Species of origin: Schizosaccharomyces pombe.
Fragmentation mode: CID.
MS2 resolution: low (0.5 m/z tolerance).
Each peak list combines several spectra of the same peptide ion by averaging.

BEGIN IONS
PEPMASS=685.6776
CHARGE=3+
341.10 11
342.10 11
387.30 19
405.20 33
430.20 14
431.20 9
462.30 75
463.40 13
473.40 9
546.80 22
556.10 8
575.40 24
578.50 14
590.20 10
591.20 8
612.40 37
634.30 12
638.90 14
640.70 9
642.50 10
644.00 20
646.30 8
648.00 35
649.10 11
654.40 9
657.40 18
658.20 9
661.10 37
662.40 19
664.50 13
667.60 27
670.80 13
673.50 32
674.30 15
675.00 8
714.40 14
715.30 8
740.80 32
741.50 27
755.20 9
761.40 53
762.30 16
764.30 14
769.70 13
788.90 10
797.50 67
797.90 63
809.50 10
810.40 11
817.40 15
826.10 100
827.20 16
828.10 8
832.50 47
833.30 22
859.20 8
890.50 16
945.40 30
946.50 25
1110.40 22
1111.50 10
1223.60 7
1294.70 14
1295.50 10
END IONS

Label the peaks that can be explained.
405.20 (y3 +EEK); 462.30 (y4 +G); 575.40 (y5 +L); 761.40 (y6 +W); 832.50 (y7 +A); 945.40 (y8 +I); 654.40 (y11^2 +QSF); 661.10 (b6); 1110.40 (b10); 556.10 (b10^2); 1223.60 (b11 +I); 612.40 (b11^2); 1294.70 (b12 +A); 648.00 (b12^2); 740.80 (b13^2 +W); 797.50 (b14^2 +L); 826.10 (b15^2 +G); 890.50 (b16^2 +E); 646.30 (y11-NH3^2); 638.90 (b12-H2O^2); 473.40 (b9-H2O^2 or y8^2); 546.80 (y9^2 or b10-H2O^2); 590.20 (b5 or y10^2); 463.40 (y4 M+1); 762.30 (y6 M+1); 1111.50 (b10 M+1); 1295.50 (b12 M+1)

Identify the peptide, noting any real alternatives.
YGQQLASQSFIAWLGEEK [0.99]

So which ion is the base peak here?
The peak at m/z 826.10 is the ion b15^2, which here means the first 15 residues (YGQQLASQSFIAWLG), charge 2+.

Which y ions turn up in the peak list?
y3, y4, y5, y6, y7, y8 and y11.